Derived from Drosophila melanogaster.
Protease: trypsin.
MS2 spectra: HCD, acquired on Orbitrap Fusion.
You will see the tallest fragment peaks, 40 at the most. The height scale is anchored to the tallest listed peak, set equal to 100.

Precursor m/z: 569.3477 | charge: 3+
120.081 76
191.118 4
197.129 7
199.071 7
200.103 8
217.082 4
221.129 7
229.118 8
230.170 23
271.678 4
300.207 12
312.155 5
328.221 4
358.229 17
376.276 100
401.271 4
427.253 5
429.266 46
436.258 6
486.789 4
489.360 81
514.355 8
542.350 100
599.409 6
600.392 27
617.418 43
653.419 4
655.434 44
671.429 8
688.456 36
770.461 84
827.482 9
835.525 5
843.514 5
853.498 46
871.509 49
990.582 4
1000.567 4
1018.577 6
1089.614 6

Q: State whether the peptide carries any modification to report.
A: Yes: a TMT 6/10/11-plex tag on the N-terminus and a TMT 6/10/11-plex tag on K11.

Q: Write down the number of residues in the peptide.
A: The peptide is 11 residues long.

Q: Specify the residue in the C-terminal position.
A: Lysine [K].

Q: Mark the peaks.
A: 376.276 (y1+), 489.360 (y2+), 617.418 (y3+), 688.456 (y4+), 835.525 (y5+), 358.229 (b1+), 429.266 (b2+), 542.350 (b3+), 655.434 (b4+), 770.461 (b5+), 871.509 (b6+), 1018.577 (b7+), 1089.614 (b8+), 599.409 (y3-H2O+), 600.392 (y3-NH3+), 671.429 (y4-NH3+), 853.498 (b6-H2O+), 1000.567 (b7-H2O+), 401.271 (a2+), 514.355 (a3+), 843.514 (a6+), 990.582 (a7+), 199.071 (internal DT-H2O), 200.103 (internal AQ), 217.082 (internal DT), 229.118 (internal ID), 120.081 (immonium F), 230.170 (intact tag)

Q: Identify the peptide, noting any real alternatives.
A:
- [+229.1629]-QALIDTFAQLK[+229.1629]: 0.99

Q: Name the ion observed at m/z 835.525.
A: The peak at m/z 835.525 belongs to y5+, i.e. the last 5 residues (FAQLK), charge 1+.

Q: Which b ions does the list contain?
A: b1, b2, b3, b4, b5, b6, b7 and b8.

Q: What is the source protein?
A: GM04645p (Ugt302C1, Q9VGT3), residues 312 to 322.